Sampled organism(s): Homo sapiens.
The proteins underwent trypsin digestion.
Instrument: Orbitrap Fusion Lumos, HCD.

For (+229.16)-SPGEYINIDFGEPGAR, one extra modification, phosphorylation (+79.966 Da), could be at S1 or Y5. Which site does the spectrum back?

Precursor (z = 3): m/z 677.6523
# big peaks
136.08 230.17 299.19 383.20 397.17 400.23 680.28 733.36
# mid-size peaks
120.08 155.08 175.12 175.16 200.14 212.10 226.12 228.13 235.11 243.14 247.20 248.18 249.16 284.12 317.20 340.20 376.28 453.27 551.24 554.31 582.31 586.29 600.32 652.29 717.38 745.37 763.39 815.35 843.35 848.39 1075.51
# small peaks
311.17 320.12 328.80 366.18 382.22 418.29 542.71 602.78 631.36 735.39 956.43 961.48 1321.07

Checked against b1 at 397.17, b3 at 551.24 and b4 at 680.28: S1 fits, no fit for Y5. Modified at S1: (+229.16)-S(+79.97)PGEYINIDFGEPGAR.

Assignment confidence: 0.99
Peak assignments:
m/z 400.23: y4
m/z 136.08: imm Y
m/z 230.17: tag ion
m/z 680.28: b4
m/z 397.17: b1
m/z 383.20: y4-NH3
m/z 733.36: y7
m/z 120.08: imm F
m/z 175.12: y1
m/z 843.35: b5
m/z 582.31: b4-H3PO4
m/z 586.29: y6
m/z 848.39: y8
m/z 815.35: a5
m/z 200.14: int IN-CO
m/z 551.24: b3
m/z 155.08: int PG
m/z 226.12: int PGA
m/z 652.29: a4
m/z 745.37: b5-H3PO4
m/z 228.13: int IN
m/z 284.12: int PGE
m/z 453.27: b3-H3PO4
m/z 1075.51: y10
m/z 320.12: int DFG
m/z 382.22: y4-H2O
m/z 961.48: y9
m/z 956.43: b6